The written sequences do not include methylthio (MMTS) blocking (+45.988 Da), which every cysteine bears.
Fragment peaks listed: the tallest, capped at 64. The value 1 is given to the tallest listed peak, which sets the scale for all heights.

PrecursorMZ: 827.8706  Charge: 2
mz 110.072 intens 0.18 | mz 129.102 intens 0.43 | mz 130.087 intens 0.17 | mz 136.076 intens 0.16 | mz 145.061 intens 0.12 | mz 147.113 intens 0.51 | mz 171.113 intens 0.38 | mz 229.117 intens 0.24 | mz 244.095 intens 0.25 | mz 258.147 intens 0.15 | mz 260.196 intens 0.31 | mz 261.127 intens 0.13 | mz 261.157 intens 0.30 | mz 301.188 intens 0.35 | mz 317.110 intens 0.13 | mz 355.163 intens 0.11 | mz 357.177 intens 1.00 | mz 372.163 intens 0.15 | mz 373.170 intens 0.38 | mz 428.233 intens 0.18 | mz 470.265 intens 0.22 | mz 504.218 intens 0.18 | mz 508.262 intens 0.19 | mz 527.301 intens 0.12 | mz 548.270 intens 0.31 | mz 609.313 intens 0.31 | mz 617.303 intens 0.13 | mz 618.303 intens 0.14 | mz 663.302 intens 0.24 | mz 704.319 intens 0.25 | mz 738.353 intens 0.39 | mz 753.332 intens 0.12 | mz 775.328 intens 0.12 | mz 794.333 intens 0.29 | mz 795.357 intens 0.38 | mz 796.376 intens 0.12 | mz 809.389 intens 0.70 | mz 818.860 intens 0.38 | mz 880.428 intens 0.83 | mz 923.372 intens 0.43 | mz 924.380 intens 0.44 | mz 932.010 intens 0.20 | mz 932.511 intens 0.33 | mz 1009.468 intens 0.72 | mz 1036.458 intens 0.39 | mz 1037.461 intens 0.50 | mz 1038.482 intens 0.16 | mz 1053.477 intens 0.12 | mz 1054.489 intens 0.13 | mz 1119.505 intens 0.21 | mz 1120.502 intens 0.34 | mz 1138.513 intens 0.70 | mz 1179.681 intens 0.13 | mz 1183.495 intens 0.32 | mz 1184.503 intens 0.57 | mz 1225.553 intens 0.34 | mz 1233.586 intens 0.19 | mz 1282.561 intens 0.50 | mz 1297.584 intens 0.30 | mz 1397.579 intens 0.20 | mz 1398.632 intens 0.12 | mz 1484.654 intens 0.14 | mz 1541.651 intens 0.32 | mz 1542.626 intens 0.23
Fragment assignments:
mz,ion
880.428,y8
1009.468,y9
809.389,y7
1138.513,y10
147.113,y1
1282.561,y12
129.102,y1-H2O
738.353,y6
818.860,p-H2O²⁺
171.113,b2
373.170,b4
1225.553,y11
1120.502,y10-H2O
1541.651,y15
609.313,y5
260.196,y2
1397.579,y13
508.262,y4
130.087,y1-NH3
258.147,b3
317.110,int GSDG
145.061,int GS
355.163,b4-H2O
Top candidate: IGSDGSEEAAETCVLK (secure)
Modifications: only the fixed ones
Monoisotopic mass: 1653.7226 Da
Explained intensity: 45%
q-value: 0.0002
Order not fixed by the main ion series: C13-V14
Probable second peptide in the scan: IDQLM[+15.9949]IEMDGTENK (2+, m/z 826.88): b2 229.117, y2 261.157, b3 357.177, y5 548.270, y7 794.333, y8 923.372, y9 1036.458, y10 1183.495

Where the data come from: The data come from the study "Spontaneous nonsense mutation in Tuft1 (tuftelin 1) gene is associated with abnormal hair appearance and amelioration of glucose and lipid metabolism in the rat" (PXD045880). The material is from Rattus norvegicus. The protease here was trypsin. Recorded with HCD fragmentation (instrument: Orbitrap Exploris 480).